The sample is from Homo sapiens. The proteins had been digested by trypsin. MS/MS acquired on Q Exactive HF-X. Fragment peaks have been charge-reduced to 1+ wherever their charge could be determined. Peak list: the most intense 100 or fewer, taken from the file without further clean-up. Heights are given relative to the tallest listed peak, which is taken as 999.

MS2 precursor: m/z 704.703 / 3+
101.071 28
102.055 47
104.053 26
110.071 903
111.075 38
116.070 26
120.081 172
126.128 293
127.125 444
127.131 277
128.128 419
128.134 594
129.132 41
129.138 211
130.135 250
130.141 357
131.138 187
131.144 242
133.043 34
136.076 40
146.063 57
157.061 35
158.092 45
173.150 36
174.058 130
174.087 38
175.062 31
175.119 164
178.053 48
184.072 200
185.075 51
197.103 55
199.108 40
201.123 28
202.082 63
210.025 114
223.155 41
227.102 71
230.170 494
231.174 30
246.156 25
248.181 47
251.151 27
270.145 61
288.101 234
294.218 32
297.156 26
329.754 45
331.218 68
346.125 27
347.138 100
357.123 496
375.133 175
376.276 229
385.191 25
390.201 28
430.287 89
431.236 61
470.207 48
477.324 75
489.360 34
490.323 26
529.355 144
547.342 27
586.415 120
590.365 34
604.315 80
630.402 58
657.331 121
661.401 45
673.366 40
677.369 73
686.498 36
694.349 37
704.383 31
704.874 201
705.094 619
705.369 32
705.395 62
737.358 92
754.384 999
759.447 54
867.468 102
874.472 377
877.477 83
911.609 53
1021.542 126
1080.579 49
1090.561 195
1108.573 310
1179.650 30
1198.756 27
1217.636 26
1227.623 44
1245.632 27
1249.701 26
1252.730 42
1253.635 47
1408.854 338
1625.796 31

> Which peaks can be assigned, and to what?
| m/z | ion |
|---|---|
| 101.071 | immonium Q |
| 102.055 | immonium E |
| 110.071 | immonium H |
| 111.075 | immonium H 13C |
| 120.081 | immonium F |
| 126.128 | tag reporter |
| 127.125 | tag reporter |
| 127.131 | tag reporter |
| 128.128 | tag reporter |
| 128.134 | tag reporter |
| 129.132 | tag reporter |
| 129.138 | tag reporter |
| 130.135 | tag reporter |
| 130.141 | tag reporter |
| 131.138 | tag reporter |
| 131.144 | tag reporter |
| 158.092 | y1-NH3 |
| 175.119 | y1 |
| 199.108 | internal PE-CO |
| 201.123 | internal VT |
| 223.155 | internal HL-CO |
| 227.102 | internal PE |
| 230.170 | intact tag |
| 231.174 | intact tag 13C |
| 251.151 | internal HL |
| 331.218 | b1 |
| 346.125 | internal TED |
| 430.287 | b2 |
| 431.236 | y3 |
| 529.355 | b3 |
| 630.402 | b4 |
| 657.331 | y5 |
| 737.358 | y6-NH3 |
| 754.384 | y6 |
| 759.447 | b5 |
| 867.468 | y7 |
| 874.472 | b6 |
| 1021.542 | b7 |
| 1080.579 | a8 |
| 1090.561 | b8-H2O |
| 1108.573 | b8 |
| 1217.636 | a9 |
| 1227.623 | b9-H2O |
| 1245.632 | b9 |

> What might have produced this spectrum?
{"[TMT6plex]-TVVTEDFSHLPPEQQR": "near certain, 99%"}